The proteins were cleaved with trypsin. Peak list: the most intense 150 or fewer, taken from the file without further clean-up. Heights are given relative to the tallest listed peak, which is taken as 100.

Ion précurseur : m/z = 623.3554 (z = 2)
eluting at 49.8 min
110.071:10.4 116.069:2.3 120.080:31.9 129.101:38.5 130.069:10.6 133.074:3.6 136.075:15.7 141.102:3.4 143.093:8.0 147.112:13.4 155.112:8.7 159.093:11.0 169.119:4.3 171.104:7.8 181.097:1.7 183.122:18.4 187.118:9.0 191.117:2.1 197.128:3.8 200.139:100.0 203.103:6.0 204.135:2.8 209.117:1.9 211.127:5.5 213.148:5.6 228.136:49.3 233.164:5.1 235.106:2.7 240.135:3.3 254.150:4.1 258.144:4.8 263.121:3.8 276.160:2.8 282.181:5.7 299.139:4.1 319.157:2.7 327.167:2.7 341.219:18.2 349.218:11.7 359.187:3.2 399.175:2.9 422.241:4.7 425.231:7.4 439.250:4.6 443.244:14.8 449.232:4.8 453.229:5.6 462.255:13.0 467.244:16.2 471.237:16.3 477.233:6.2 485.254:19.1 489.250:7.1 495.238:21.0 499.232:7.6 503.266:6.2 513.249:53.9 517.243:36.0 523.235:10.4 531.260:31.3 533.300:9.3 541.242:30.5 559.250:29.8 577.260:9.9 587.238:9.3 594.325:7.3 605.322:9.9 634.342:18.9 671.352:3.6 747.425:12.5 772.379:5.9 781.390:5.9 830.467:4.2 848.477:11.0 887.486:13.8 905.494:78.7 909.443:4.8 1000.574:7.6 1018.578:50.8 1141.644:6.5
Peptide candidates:
1) NLIGTITASVEK - 99%
Modified residues: none
Chemical formula: C54H96N14O19
Calculated monoisotopic mass: 1244.6976 Da
Intensity explained: 42%
Order not fixed by the main ion series: N1-L2, S9-V10
Peaks accounted for: 200.14 -> a2, 905.49 -> y9, 1018.58 -> y10, 228.14 -> b2, 129.10 -> y1-H2O, 634.34 -> y6, 341.22 -> b3, 887.49 -> y9-H2O, 147.11 -> y1, 462.26 -> y4, 747.43 -> y7, 848.48 -> y8, 533.30 -> y5, 1000.57 -> y10-H2O, 258.14 -> y2-H2O, 830.47 -> y8-H2O, 276.16 -> y2